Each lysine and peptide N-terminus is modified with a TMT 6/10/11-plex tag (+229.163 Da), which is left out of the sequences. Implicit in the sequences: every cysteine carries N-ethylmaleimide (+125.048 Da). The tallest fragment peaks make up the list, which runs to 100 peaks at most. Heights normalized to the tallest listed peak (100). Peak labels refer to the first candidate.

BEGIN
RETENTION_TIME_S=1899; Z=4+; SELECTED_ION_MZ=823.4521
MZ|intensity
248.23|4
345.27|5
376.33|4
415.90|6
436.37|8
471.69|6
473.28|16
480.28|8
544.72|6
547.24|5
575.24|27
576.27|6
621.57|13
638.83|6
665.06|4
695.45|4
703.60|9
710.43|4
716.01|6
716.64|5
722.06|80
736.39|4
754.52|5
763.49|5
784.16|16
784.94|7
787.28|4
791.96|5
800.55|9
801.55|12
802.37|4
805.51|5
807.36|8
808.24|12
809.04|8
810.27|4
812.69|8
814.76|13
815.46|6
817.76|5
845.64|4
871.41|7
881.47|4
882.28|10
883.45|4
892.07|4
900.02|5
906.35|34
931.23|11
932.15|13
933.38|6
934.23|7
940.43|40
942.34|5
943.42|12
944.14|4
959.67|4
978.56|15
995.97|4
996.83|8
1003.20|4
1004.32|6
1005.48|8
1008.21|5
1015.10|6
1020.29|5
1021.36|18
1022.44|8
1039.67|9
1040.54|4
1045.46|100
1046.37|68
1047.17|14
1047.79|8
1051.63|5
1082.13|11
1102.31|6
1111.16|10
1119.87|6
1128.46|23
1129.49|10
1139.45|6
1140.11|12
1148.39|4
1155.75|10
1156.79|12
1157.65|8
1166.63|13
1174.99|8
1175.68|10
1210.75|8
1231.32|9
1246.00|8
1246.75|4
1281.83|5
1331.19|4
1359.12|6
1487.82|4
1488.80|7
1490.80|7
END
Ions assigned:
  376.33 y1 +K
  473.28 y2 +P
  959.67 y4 +EK
  480.28 y4^2+
  703.60 y8^2+
  882.28 y9^2+ +K
  1082.13 y13^2+
  722.06 y13^3+
  1140.11 y14^2+ +D
  1174.99 y15^2+ +A
  1210.75 y16^2+ +A
  1246.00 y17^2+ +A
  906.35 y19^3+ +PQ
  575.24 b3 +ESE
  800.55 b5 +PQ
  871.41 b6 +A
  942.34 b7 +A
  1128.46 b9 +AD
  943.42 b14^2+
  1008.21 b15^2+ +E
  1051.63 b16^2+ +S
  1231.32 b19^2+ +TEE
  940.43 b20^3+ +K
  547.24 a3
  576.27 b3 iso1
  1129.49 b9 iso1
Sequence: ESEPQAAADATEVKESTEEKPK
Confidence: firm
Molecular formula: C130[13C]16H240N30[15N]4O50 | Precursor mass error: +2.8 ppm | Explained intensity: 36% | Protein's organism: Mus musculus | Measured neutral mass: 3289.779 Da | Residues the ladder does not order: E1-E3, P4-Q5, A10-V13, T17-E18

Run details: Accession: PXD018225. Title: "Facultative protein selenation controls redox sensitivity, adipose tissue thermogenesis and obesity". The sample derives from Mus musculus. The enzyme used for digestion was trypsin. Spectra from LTQ Orbitrap Velos, fragmentation method CID. MS2 resolution: low (0.5 m/z tolerance).